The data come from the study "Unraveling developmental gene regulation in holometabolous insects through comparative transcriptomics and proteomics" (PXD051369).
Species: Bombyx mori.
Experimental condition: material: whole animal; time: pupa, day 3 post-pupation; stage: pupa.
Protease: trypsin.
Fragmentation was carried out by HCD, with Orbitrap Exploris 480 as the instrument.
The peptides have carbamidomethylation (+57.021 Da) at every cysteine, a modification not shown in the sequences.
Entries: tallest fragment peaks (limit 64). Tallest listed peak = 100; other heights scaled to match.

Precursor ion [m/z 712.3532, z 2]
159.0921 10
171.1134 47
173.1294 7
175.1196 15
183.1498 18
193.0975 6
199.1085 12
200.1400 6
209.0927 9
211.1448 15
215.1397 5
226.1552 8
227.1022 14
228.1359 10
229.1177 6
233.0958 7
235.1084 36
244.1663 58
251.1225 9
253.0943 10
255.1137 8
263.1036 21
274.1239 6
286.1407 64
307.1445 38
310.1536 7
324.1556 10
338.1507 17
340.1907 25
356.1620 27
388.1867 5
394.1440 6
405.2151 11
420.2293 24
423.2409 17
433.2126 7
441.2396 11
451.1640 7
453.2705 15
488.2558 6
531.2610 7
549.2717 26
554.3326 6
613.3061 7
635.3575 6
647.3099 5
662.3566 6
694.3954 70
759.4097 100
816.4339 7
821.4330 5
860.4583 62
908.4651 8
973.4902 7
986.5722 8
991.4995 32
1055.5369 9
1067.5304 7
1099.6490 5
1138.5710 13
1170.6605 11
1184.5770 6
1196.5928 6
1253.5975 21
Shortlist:
1. GIDFMTPIELCK - near certain
Modified residues: only the fixed ones
Matched intensity: 60%
Labelled peaks:
159.0921 10 ?
171.1134 47 b2
173.1294 7 ?
175.1196 15 ?
183.1498 18 internal-PI-CO
193.0975 6 ?
199.1085 12 internal-TP
200.1400 6 ?
209.0927 9 ?
211.1448 15 internal-PI
215.1397 5 ?
226.1552 8 ?
227.1022 14 ?
228.1359 10 ?
229.1177 6 internal-ID
233.0958 7 internal-MT
235.1084 36 internal-DF-CO
244.1663 58 ?
251.1225 9 ?
253.0943 10 ?
255.1137 8 ?
263.1036 21 internal-DF
274.1239 6 internal-LC
286.1407 64 b3
307.1445 38 y2
310.1536 7 ?
324.1556 10 ?
338.1507 17 ?
340.1907 25 internal-PIE
356.1620 27 ?
388.1867 5 ?
394.1440 6 internal-DFM
405.2151 11 a4
420.2293 24 y3
423.2409 17 ?
433.2126 7 b4
441.2396 11 internal-TPIE
451.1640 7 ?
453.2705 15 internal-PIEL
488.2558 6 ?
531.2610 7 y4-H2O
549.2717 26 y4
554.3326 6 ?
613.3061 7 internal-PIELC
635.3575 6 ?
647.3099 5 ?
662.3566 6 y5
694.3954 70 ?
759.4097 100 y6
816.4339 7 ?
821.4330 5 ?
860.4583 62 y7
908.4651 8 ?
973.4902 7 y8-H2O
986.5722 8 ?
991.4995 32 y8
1055.5369 9 ?
1067.5304 7 ?
1099.6490 5 ?
1138.5710 13 y9
1170.6605 11 ?
1184.5770 6 ?
1196.5928 6 ?
1253.5975 21 y10